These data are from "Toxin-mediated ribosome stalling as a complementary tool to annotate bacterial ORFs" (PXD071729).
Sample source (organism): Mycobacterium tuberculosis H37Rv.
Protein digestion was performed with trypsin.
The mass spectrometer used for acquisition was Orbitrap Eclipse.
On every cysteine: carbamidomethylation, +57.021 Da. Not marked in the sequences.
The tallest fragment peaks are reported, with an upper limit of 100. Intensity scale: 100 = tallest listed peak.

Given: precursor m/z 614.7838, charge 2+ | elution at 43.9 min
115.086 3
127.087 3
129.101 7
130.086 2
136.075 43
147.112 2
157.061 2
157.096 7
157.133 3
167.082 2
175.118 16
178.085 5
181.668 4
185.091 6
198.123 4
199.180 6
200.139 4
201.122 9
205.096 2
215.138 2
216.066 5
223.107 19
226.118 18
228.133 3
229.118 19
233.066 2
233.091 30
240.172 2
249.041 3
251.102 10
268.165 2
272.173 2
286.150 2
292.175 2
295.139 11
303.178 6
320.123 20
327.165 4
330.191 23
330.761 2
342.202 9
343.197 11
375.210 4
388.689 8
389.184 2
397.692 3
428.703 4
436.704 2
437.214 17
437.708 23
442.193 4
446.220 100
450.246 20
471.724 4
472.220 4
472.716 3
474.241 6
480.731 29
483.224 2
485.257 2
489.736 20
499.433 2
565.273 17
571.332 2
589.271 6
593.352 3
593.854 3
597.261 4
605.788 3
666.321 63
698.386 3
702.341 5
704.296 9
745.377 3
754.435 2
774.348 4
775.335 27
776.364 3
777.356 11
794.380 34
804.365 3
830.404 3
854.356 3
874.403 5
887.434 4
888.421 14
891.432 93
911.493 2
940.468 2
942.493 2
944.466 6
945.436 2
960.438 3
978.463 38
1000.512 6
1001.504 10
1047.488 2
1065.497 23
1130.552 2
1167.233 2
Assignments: y1 = 175.118 | y2 = 303.178 | y3 = 450.246 | y4 = 565.273 | y5 = 666.321 | y6 = 794.380 | y6++ = 397.692 | y7 = 891.432 | y7++ = 446.220 | y8 = 978.463 | y8++ = 489.736 | y9 = 1065.497 | b2 = 251.102 | y2-NH3 = 286.150 | y6-H2O = 776.364 | y6-NH3 = 777.356 | y6-H2O++ = 388.689 | y6-NH3++ = 389.184 | y7-NH3 = 874.403 | y7-H2O++ = 437.214 | y7-NH3++ = 437.708 | y8-H2O++ = 480.731 | y9-H2O = 1047.488 | b2-H2O = 233.091 | b3-H2O = 320.123 | a2 = 223.107 | int. SP-CO = 157.096 | int. SP-H2O = 167.082 | int. SP = 185.091 | int. PQ-CO = 198.123 | int. PQ = 226.118 | int. PQT = 327.165 | int. PQTD = 442.193 | imm(Y) = 136.075
Interpretation: YSSPQTDFQR (prob. 0.99)
PTMs: none | Error: +0.8 ppm | Backbone bonds with an ion: 9 of 9 | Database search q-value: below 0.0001 | Species: Mycobacterium tuberculosis | Neutral mass: 1227.553 Da | Order not shown by the fragments: none